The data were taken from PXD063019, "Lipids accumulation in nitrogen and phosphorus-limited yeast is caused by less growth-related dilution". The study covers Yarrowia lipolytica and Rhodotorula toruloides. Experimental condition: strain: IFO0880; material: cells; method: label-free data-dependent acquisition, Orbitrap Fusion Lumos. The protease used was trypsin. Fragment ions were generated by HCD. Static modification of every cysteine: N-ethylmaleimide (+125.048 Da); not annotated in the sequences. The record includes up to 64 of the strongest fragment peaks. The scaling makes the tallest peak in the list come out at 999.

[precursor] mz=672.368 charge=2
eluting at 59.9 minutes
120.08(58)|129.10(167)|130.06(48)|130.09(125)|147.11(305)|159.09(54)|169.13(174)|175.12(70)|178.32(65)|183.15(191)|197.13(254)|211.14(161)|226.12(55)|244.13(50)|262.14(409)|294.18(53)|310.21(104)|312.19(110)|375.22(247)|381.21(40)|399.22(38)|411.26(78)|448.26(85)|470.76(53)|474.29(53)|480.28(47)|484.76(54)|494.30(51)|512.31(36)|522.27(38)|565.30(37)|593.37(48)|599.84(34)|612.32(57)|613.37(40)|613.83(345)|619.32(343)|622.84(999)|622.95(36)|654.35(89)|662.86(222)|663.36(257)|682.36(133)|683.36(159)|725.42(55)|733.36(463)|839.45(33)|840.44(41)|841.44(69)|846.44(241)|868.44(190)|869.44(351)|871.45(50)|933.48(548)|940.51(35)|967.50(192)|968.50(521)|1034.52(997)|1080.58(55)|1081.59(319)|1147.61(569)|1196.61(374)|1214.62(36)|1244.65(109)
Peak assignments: y1 +R 175.12 | y4 +AFE 522.27 | y5 +P 619.32 | y6 +N 733.36 | y7 +I 846.44 | y8 +S 933.48 | y9 +T 1034.52 | y10 +L 1147.61 | y11 +P 1244.65 | y11 2+ 622.84 | b2 +VP 197.13 | b3 +L 310.21 | b4 +T 411.26 | b7 +SIN 725.42 | y10-H2O 2+ 565.30 | y11-H2O 2+ 613.83 | b5-H2O 480.28 | b6-H2O 593.37 | a2 169.13 | parent-H2O 2+ 663.36 | internal PL-CO 183.15 | internal PL 211.14 | internal PLT-H2O 294.18 | internal PLT 312.19 | internal PLTS 399.22 | internal PLTSI 512.31 | imm. F 120.08
Peptide call: VPLTSINPAFER [very strong]
Mods: none | Elemental formula: C61H98N16O18 | Monoisotopic mass: 1342.7245 Da | Share of listed intensity explained: 57% | Bonds covered: 9 of 11 | Precursor neutral mass: 1342.721 Da